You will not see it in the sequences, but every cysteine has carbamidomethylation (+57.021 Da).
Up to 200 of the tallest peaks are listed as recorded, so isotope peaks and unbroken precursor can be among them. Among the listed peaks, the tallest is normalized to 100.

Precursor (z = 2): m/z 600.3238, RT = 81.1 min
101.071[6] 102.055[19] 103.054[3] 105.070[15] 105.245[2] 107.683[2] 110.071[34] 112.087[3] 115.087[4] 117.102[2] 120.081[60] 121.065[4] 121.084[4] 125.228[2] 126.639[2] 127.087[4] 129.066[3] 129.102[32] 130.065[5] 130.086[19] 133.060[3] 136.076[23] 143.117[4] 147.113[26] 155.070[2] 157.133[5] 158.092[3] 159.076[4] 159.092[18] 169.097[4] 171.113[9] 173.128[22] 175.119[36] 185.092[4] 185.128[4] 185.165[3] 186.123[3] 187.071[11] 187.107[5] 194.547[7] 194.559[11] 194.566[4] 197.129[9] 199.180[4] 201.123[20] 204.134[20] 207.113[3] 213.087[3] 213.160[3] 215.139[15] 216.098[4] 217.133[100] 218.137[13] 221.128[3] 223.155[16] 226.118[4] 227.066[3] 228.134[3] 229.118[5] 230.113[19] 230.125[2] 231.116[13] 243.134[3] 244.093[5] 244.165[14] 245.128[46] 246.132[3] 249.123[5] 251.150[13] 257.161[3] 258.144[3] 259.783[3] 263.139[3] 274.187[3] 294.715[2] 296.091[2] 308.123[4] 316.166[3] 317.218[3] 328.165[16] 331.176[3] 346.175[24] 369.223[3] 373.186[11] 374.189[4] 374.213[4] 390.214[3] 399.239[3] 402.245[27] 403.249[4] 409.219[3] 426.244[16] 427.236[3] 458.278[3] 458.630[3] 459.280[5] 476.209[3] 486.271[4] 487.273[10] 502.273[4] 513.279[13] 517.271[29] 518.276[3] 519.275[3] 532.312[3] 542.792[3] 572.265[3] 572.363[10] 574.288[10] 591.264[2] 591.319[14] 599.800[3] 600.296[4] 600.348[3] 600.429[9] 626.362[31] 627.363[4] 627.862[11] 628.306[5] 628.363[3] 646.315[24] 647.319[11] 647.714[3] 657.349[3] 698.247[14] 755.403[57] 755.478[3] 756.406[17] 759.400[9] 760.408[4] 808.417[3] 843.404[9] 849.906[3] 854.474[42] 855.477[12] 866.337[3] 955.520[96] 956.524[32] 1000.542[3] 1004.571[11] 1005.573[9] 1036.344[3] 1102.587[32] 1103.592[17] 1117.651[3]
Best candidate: PFTVEISPGPR, confident, 99%
Modifications: none
Monoisotopic mass: 1198.6346 Da
Share of listed intensity explained: 52%
Organism: Homo sapiens
Peak assignments: 175.119: y1 | 426.244: y4 | 513.279: y5 | 626.362: y6 | 755.403: y7 | 854.474: y8 | 955.520: y9 | 1102.587: y10 | 245.128: b2 | 346.175: b3 | 574.288: b5 | 158.092: y1-NH3 | 409.219: y4-NH3 | 542.792: y10-H2O²⁺ | 328.165: b3-H2O | 427.236: b4-H2O | 217.133: a2 | 591.319: parent-H2O²⁺ | 173.128: internal TV-CO | 185.092: internal SP | 201.123: internal TV | 215.139: internal EI-CO | 221.128: internal FT-CO | 229.118: internal VE | 243.134: internal EI | 249.123: internal FT | 102.055: immonium E | 112.087: immonium R-NH3 | 120.081: immonium F | 121.084: immonium F 13C | 218.137: a2 13C | 246.132: b2 13C | 627.363: y6 13C | 628.363: y6 13C2 | 756.406: y7 13C | 855.477: y8 13C | 956.524: y9 13C | 1103.592: y10 13C

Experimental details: In terms of species, the sample is from Homo sapiens. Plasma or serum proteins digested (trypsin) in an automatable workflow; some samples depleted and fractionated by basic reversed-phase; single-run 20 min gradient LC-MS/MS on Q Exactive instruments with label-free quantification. Experimental condition: extract: depleted plasma, basic reversed-phase peptide fraction; fraction: 7. Protease: trypsin. Ions fragmented via HCD.